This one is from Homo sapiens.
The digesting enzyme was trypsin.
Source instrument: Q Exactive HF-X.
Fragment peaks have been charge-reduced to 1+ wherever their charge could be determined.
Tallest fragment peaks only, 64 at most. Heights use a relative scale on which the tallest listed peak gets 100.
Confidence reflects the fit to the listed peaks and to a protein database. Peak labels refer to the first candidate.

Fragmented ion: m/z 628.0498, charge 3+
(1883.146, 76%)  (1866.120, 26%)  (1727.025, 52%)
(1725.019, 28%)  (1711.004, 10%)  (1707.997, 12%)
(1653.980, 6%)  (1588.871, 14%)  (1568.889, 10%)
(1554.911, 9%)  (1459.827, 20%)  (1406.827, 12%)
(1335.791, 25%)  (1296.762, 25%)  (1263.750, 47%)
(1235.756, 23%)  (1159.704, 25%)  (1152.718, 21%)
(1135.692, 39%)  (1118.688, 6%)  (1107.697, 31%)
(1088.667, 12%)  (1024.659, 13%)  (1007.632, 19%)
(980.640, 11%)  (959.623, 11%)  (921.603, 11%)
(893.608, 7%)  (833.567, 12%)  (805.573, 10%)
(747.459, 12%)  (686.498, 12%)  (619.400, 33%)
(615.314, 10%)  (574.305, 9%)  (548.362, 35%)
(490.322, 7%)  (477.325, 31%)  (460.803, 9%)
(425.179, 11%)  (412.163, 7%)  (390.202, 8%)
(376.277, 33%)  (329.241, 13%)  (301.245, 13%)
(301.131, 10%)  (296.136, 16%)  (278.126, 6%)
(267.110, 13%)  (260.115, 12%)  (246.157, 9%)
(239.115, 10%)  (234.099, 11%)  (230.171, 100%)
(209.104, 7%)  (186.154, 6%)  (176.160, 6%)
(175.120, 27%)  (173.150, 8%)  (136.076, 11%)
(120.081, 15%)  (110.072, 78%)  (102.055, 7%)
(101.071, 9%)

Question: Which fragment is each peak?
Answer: y1 +K[+229.1629] = 376.277; y2 +T = 477.325; y3 +A = 548.362; y4 +A = 619.400; y5 +Q = 747.459; b1 +[+229.1629]-V = 329.241; b2 +K[+229.1629] = 686.498; b3 +F = 833.567; b4^2 +S = 460.803; b5 +S = 1007.632; b6 +Q = 1135.692; b7 +Q = 1263.750; a1 = 301.245; a3 = 805.573; a6 = 1107.697; a7 = 1235.756; immonium Q = 101.071; immonium F = 120.081; whole tag = 230.171

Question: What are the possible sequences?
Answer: [+229.1629]-VK[+229.1629]FSSQQAATK[+229.1629] (prob. 99%)

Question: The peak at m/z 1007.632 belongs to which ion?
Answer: m/z 1007.632 is labelled b5, which refers to the first 5 residues (VKFSS), charge 1+.

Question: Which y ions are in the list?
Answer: y1, y2, y3, y4 and y5.